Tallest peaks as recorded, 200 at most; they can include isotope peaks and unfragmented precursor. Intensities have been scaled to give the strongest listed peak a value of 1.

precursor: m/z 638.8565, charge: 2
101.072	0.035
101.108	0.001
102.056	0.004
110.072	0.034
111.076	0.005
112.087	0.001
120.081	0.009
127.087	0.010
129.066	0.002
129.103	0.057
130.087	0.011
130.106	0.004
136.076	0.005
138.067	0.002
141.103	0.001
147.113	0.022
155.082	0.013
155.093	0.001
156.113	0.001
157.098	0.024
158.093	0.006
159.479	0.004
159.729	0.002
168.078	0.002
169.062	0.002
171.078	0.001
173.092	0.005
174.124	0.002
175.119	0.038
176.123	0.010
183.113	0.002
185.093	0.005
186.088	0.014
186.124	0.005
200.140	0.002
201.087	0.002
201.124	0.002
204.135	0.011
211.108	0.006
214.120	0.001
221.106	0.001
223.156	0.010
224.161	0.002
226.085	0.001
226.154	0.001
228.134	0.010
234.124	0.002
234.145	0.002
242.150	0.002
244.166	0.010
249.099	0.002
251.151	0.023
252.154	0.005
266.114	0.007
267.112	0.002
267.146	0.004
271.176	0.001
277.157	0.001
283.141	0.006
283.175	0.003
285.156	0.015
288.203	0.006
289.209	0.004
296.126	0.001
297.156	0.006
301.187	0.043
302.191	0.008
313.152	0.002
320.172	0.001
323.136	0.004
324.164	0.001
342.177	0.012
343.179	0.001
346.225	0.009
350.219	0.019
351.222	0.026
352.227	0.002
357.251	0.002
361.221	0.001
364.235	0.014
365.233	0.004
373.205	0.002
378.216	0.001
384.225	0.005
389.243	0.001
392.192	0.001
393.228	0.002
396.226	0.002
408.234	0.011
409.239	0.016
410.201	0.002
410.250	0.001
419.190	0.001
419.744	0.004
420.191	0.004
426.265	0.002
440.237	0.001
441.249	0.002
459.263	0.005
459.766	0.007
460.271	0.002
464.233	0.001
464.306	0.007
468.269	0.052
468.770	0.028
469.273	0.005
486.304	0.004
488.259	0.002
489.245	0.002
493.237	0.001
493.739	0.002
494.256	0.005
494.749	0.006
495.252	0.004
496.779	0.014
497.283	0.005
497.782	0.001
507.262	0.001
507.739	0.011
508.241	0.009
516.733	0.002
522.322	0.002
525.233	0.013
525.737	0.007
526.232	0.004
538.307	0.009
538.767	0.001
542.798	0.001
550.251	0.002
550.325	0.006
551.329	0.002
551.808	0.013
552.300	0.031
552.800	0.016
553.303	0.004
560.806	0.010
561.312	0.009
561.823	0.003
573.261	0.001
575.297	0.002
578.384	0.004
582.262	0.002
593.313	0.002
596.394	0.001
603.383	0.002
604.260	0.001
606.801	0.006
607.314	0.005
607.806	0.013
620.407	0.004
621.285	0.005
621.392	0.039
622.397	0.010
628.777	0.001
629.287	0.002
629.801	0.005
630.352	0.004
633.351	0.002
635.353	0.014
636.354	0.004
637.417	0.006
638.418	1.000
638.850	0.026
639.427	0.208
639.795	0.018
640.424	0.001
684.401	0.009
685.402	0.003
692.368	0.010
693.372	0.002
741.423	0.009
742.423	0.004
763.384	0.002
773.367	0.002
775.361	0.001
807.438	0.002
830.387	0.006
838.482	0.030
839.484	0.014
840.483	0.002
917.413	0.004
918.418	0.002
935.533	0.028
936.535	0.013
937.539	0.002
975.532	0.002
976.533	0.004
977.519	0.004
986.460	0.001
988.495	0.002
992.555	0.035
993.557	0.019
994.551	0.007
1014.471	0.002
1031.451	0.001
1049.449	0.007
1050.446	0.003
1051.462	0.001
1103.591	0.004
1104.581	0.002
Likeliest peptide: GVQGPPGPTGKPGK
Confidence: 0.99
PTMs: none | Elemental formula: C56H93N17O17 | Calculated mass: 1275.6935 Da | Error: +3.8 ppm | Protein: Collagen alpha-1(XI) chain (COL11A1, P12107) | Order taken from the database: G1-V2, P8-T9, G10-K11
Explained peaks: y1 = 147.113, y2 = 204.135, y3 = 301.187, y5 = 486.304, y7 = 684.401, y8 = 741.423, y9 = 838.482, y9(2+) = 419.744, y10 = 935.533, y10(2+) = 468.269, y11 = 992.555, y11(2+) = 496.779, y12(2+) = 560.806, b2 = 157.098, b3 = 285.156, b4 = 342.177, b11 = 976.533, y1-NH3 = 130.087, y2-H2O = 186.124, y3-H2O = 283.175, y10-H2O(2+) = 459.263, y11-NH3 = 975.532, y12-NH3 = 1103.591, y12-H2O(2+) = 551.808, y12-NH3(2+) = 552.300, b3-H2O = 267.146, b4-H2O = 324.164, b7-H2O = 575.297, a2 = 129.103, internal GP-CO = 127.087, internal GP = 155.082, internal QG-CO = 158.093, internal QG = 186.088, internal VQ-CO = 200.140, internal KP = 226.154, internal VQ = 228.134, internal QGP = 283.141, internal GPTG = 313.152, internal PTGK = 384.225, internal PGPTG = 410.201, imm. Q = 101.072, imm. K = 101.108, a2 isotope = 130.106, y3 isotope = 302.191, b4 isotope = 343.179, y10(2+) isotope = 468.770, y10(2+) 2nd isotope = 469.273, y11(2+) isotope = 497.283, y11(2+) 2nd isotope = 497.782, y12-NH3(2+) isotope = 552.800, y12-NH3(2+) 2nd isotope = 553.303, y12(2+) isotope = 561.312, y7 isotope = 685.402, y8 isotope = 742.423, y9 isotope = 839.484, y9 2nd isotope = 840.483, y10 isotope = 936.535, y10 2nd isotope = 937.539, y11 isotope = 993.557

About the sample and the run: The sample derives from Homo sapiens. Experimental condition: material: cell line; strain: TOV112D. The protein sample was treated with trypsin for digestion. The spectra were recorded with HCD fragmentation.